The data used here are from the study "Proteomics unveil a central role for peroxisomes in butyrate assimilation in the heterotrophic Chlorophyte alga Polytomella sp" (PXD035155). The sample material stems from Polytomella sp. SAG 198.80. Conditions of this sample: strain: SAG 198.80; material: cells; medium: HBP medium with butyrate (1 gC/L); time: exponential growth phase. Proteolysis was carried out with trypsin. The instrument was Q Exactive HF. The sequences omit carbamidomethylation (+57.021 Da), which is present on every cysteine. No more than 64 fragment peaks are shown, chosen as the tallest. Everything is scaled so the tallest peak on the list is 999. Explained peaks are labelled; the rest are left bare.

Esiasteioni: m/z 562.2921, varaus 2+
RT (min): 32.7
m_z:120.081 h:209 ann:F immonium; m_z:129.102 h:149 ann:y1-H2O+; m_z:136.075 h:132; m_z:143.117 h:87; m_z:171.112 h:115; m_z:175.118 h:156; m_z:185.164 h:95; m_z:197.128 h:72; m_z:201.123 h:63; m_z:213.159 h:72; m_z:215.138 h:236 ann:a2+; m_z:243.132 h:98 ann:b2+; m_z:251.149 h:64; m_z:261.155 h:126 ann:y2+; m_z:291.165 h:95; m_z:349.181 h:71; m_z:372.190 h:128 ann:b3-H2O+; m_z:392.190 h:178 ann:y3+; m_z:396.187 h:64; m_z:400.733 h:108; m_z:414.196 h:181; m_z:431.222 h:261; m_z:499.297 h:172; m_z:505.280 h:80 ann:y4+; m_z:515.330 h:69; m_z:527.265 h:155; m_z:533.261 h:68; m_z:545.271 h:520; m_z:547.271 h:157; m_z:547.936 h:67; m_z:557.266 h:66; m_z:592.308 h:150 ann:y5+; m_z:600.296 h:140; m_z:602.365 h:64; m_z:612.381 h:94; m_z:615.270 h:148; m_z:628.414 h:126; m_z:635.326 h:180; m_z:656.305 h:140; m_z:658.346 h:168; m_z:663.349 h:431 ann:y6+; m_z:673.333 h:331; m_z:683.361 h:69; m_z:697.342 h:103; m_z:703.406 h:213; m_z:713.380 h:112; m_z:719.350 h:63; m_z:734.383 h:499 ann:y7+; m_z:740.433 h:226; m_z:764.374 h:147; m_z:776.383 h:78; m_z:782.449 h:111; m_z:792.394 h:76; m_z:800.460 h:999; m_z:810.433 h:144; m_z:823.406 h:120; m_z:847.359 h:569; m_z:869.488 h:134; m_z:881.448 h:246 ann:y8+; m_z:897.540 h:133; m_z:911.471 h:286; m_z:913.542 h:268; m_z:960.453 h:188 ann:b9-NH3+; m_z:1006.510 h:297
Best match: ELFAASIMNK 99%
Mods: none; Mass error: -4.2 ppm; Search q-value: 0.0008; Observed mass: 1122.570 Da; Residues whose order the peaks leave open: E1-L2, N9-K10